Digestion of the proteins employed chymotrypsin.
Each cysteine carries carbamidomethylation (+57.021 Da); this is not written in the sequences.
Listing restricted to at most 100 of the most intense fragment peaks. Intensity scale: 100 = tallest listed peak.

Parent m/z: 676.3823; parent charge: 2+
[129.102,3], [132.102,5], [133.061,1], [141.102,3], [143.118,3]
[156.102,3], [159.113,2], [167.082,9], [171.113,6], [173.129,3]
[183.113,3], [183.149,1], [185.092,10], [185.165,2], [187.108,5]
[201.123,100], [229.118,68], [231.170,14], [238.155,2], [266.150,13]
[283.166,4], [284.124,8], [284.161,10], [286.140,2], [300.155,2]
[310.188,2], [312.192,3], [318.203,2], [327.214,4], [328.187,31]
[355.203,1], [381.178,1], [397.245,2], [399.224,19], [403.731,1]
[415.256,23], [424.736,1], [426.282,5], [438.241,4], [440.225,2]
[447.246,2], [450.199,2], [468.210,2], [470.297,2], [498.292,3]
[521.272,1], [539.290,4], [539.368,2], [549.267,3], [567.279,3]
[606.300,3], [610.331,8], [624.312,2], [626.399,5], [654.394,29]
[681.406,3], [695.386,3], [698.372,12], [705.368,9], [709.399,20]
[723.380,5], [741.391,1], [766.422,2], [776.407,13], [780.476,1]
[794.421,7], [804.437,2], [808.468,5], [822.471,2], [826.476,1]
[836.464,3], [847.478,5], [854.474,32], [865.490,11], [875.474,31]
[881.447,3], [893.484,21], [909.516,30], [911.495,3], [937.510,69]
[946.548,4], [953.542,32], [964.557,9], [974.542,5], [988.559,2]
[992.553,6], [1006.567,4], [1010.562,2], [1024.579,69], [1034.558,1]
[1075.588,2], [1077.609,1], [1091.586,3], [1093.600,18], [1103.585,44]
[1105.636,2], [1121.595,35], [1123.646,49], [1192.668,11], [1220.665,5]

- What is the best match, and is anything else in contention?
  DIVAVRPGEPSVL (high, 99%)

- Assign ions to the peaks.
  132.102 [y1]; 143.118 [internal VA-28]; 159.113 [internal SV-28]; 167.082 [internal PS-18]; 171.113 [internal VA]; 185.092 [internal PS]; 187.108 [internal SV]; 201.123 [a2]; 229.118 [b2]; 231.170 [y2]; 266.150 [internal PSV-18]; 284.124 [internal PGE]; 284.161 [internal PSV]; 318.203 [y3]; 327.214 [internal AVR]; 328.187 [b3]; 381.178 [internal PGEP]; 397.245 [y4-18]; 399.224 [b4]; 415.256 [y4]; 426.282 [internal VAVR]; 440.225 [internal RPGE]; 468.210 [internal PGEPS]; 470.297 [a5]; 498.292 [b5]; 567.279 [internal PGEPSV]; 626.399 [a6]; 654.394 [b6]; 698.372 [y7]; 780.476 [a8]; 808.468 [b8]; 836.464 [y8-18]; 854.474 [y8]; 909.516 [a9]; 937.510 [b9]; 953.542 [y9]; 1006.567 [y10-18]; 1024.579 [y10]; 1034.558 [b10]; 1093.600 [a11]; 1103.585 [b11-18]; 1105.636 [y11-18]; 1121.595 [b11]; 1123.646 [y11]; 1192.668 [a12]; 1220.665 [b12]

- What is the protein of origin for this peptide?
  Ribonuclease P protein subunit p30 (CELE_H35B03.2, V6CJB4), residues 165 to 177.

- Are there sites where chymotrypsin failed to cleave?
  Zero.

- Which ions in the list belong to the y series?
  y1, y2, y3, y4, y7, y8, y9, y10 and y11.